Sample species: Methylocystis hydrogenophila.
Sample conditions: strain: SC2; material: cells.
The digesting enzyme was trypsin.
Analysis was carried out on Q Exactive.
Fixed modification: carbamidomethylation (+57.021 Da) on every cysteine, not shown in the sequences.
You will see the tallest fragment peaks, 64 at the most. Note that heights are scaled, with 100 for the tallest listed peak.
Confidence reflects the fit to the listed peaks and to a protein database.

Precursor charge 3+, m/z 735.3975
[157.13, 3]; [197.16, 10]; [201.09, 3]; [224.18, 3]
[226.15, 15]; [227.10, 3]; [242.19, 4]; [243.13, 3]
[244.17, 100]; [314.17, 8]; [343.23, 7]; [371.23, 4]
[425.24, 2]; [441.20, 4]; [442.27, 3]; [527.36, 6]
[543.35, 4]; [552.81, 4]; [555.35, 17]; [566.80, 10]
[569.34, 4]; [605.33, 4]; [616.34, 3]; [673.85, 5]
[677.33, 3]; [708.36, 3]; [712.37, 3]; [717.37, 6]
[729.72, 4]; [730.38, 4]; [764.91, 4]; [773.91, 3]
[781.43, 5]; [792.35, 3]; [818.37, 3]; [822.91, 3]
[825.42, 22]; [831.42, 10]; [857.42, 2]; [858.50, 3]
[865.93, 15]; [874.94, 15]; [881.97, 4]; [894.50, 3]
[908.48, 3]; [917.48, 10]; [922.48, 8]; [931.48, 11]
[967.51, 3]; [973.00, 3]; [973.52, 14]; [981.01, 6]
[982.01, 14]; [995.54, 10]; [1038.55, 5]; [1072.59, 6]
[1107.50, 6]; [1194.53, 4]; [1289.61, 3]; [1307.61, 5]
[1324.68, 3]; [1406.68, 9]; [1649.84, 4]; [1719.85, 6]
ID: KIEALPEVDHVDSIDSLVPK
P(correct): 99%
Calculated monoisotopic mass: 2203.1736 Da | Share of listed intensity explained: 84% | Bonds covered: 17 of 19 | Source protein: MMPL family transporter (F7D13_04900, A0ABX6EHJ1) | Protein positions: 522-541 | Neutral mass: 2203.171 Da | Order not fixed by the main ion series: P6-E7, P19-K20
Ions assigned:
[157.13, 3] n/a; [197.16, 10] n/a; [201.09, 3] int EA; [224.18, 3] b(2)-H2O
[226.15, 15] y(2)-H2O; [227.10, 3] int PE; [242.19, 4] b(2); [243.13, 3] int IE
[244.17, 100] y(2); [314.17, 8] int IEA; [343.23, 7] y(3); [371.23, 4] b(3)
[425.24, 2] b(4)-NH3; [441.20, 4] int PEVD; [442.27, 3] b(4); [527.36, 6] a(5)
[543.35, 4] y(5); [552.81, 4] n/a; [555.35, 17] b(5); [566.80, 10] b(10)(2+)
[569.34, 4] n/a; [605.33, 4] y(11)(2+); [616.34, 3] b(11)(2+); [673.85, 5] b(12)(2+)
[677.33, 3] int PEVDHV; [708.36, 3] b(13)-H2O(2+); [712.37, 3] y(13)(2+); [717.37, 6] b(13)(2+)
[729.72, 4] p-NH3(3+); [730.38, 4] n/a; [764.91, 4] b(14)-H2O(2+); [773.91, 3] b(14)(2+)
[781.43, 5] n/a; [792.35, 3] n/a; [818.37, 3] n/a; [822.91, 3] b(15)-NH3(2+)
[825.42, 22] y(15)(2+); [831.42, 10] b(15)(2+); [857.42, 2] n/a; [858.50, 3] y(8)
[865.93, 15] b(16)-H2O(2+); [874.94, 15] b(16)(2+); [881.97, 4] y(16)(2+); [894.50, 3] n/a
[908.48, 3] y(17)-H2O(2+); [917.48, 10] y(17)(2+); [922.48, 8] b(17)-H2O(2+); [931.48, 11] b(17)(2+)
[967.51, 3] n/a; [973.00, 3] y(18)-H2O(2+); [973.52, 14] y(9); [981.01, 6] b(18)(2+)
[982.01, 14] y(18)(2+); [995.54, 10] b(9); [1038.55, 5] y(19)(2+); [1072.59, 6] y(10)
[1107.50, 6] n/a; [1194.53, 4] n/a; [1289.61, 3] n/a; [1307.61, 5] n/a
[1324.68, 3] y(12); [1406.68, 9] n/a; [1649.84, 4] y(15); [1719.85, 6] n/a